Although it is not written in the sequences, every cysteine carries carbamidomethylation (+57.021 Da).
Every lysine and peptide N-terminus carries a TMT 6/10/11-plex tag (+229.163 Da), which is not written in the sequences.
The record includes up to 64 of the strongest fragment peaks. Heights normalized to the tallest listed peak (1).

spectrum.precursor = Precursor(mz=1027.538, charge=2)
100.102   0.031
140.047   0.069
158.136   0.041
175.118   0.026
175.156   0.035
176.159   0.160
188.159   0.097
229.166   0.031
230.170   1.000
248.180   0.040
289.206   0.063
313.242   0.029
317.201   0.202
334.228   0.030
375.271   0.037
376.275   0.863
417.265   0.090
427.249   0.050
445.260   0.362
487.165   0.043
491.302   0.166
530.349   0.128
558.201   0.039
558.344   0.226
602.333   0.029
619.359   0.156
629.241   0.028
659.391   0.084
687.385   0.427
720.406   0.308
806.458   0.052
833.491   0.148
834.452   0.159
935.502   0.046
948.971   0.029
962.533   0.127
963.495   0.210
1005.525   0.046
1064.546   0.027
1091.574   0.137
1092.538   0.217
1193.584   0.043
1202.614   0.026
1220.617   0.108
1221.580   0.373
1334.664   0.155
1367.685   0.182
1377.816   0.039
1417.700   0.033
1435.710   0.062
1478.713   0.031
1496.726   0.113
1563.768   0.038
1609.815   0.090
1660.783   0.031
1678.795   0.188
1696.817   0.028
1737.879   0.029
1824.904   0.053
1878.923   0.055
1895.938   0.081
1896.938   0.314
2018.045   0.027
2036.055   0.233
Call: SQLEFEEEITQDK (99%)
Calculated mass: 2053.0621 Da
Matched intensity: 81%
From protein: Anoctamin (NEMVEDRAFT_v1g79192, A7REV0)
Observed mass: 2053.061 Da
Explained peaks: {"230.170": "whole tag", "289.206": "a1", "317.201": "b1", "376.275": "y1", "417.265": "a2", "427.249": "b2-H2O", "445.260": "b2", "491.302": "y2", "530.349": "a3", "558.344": "b3", "602.333": "y3-NH3", "619.359": "y3", "659.391": "a4", "687.385": "b4", "720.406": "y4", "806.458": "a5", "833.491": "y5", "834.452": "b5", "935.502": "a6", "962.533": "y6", "963.495": "b6", "1064.546": "a7", "1091.574": "y7", "1092.538": "b7", "1193.584": "a8", "1202.614": "y8-H2O", "1220.617": "y8", "1221.580": "b8", "1334.664": "b9", "1367.685": "y9", "1417.700": "b10-H2O", "1435.710": "b10", "1478.713": "y10-H2O", "1496.726": "y10", "1563.768": "b11", "1609.815": "y11", "1660.783": "b12-H2O", "1678.795": "b12", "1737.879": "y12"}

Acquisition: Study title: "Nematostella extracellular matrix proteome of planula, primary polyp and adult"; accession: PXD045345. Sample species: Nematostella vectensis. Conditions of this sample: material: decellularized mesoglea (extracellular matrix). The proteins were cleaved with trypsin. The experiment used Q Exactive as its mass spectrometer.